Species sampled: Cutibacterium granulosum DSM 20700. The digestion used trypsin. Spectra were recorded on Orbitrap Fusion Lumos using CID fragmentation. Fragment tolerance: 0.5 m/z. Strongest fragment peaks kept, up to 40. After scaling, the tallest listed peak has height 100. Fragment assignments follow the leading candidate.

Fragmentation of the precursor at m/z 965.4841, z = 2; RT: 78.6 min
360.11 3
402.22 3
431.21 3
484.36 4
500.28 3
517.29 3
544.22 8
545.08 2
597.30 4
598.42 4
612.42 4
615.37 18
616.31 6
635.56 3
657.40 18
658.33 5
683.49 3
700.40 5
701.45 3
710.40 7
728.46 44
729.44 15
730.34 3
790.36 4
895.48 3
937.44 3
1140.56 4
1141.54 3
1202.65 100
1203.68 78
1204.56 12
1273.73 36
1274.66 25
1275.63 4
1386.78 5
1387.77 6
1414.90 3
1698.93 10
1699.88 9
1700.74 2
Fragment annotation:
1202.65 y10
1203.68 y10 M+1
728.46 b7
1273.73 y11
1274.66 y11 M+1
657.40 b6
729.44 b7 M+1
1698.93 b15
1699.88 b15 M+1
710.40 b7-H2O
1386.78 y12
658.33 b6 M+1
700.40 a7
1140.56 b10
612.42 y6-H2O
790.36 y7
500.28 y5-NH3
1141.54 b10 M+1
517.29 y5
402.22 y4
Candidates:
- AILDMLAPWEC(+57.02)IDAVGR: 0.90
Matched intensity: 80%; Bond coverage: 7 of 16; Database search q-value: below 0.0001; Measured neutral mass: 1928.954 Da